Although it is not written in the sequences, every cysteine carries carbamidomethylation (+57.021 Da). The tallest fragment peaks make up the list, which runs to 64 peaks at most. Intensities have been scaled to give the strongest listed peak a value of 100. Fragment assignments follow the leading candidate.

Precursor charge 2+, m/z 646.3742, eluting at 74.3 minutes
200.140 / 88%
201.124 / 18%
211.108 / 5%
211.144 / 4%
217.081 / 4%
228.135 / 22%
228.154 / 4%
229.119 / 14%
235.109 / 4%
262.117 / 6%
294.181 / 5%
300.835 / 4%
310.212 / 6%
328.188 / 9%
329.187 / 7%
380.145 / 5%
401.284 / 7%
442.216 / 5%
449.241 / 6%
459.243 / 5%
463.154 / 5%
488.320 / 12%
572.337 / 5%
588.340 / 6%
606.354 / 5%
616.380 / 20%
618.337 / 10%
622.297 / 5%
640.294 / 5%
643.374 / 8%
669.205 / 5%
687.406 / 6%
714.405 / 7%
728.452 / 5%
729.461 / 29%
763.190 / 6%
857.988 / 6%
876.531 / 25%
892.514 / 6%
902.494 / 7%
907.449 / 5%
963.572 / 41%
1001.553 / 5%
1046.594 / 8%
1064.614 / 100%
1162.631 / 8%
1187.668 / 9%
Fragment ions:
- y3 +LLR, 401.28
- y4 +S, 488.32
- y5 +Q, 616.38
- y6 +I, 729.46
- y7 +F, 876.53
- y8 +S, 963.57
- y9 +T, 1064.61
- b2 +NI, 228.14
- b3 +T, 329.19
- y9-H2O, 1046.59
- b2-NH3, 211.11
- a2, 200.14
- SL internal, 201.12
- SF internal, 235.11
- ITSF internal, 449.24
Match: NITSFIQSLLR (99%)
Mods: none; Bonds covered: 7 of 10; From protein: Actin-related protein 3 (LOC113521886, A0A6J1X881); Species: Galleria mellonella; Order taken from the database: N1-I2, L9-R11

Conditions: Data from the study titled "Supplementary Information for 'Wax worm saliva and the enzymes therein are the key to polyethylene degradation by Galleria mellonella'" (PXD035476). The sample material stems from Galleria mellonella. Conditions of this sample: material: saliva; time: larva; medium: beeswax. The proteins were cleaved with trypsin. Mass spectrometer used: Q Exactive HF.